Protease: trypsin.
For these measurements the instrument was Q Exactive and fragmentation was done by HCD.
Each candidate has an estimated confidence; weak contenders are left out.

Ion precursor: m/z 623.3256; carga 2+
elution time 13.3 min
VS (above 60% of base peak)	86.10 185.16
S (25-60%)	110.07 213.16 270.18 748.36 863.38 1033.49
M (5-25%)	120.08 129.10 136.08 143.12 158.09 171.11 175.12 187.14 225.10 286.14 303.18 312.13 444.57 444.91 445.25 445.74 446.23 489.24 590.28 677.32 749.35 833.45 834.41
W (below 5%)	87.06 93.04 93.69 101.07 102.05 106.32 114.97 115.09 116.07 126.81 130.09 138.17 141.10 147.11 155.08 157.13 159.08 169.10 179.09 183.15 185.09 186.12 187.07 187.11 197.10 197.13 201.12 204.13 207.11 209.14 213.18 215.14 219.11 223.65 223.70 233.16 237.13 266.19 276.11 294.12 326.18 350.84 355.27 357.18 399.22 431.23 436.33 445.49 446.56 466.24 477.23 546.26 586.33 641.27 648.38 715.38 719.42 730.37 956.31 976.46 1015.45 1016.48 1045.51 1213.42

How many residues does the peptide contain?
12 residues.

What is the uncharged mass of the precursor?
Neutral mass: 1244.637 Da; formula: (m/z − 1.00728) × 2.

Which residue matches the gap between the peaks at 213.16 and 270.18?
With a residue mass of 57.02, glycine (G) matches the gap of 57.02.

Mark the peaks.
Imm-L/I: 86.10
Imm-Q: 101.07
Imm-E: 102.05
IG-CO internal: 143.12
y_1-NH3+: 158.09
AS internal: 159.08
IG internal: 171.11
y_1+: 175.12
a_2+: 185.16
DA internal: 187.07
b_2+: 213.16
b_3+: 270.18
GLD internal: 286.14
y_2+: 303.18
GLDA internal: 357.18
IGLD internal: 399.22
y_4+: 489.24
y_5+: 590.28
y_6+: 677.32
y_7+: 748.36
y_8+: 863.38
y_9+: 976.46
y_10+: 1033.49

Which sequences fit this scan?
VIGLDASTGEQR
P(correct): 99%
Other candidates: none in contention

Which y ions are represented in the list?
y1, y2, y4, y5, y6, y7, y8, y9 and y10.

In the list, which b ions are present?
b2 and b3.

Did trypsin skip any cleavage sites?
No missed sites.

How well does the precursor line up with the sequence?
The calculated m/z comes out at 623.3253, for an error of +0.5 ppm.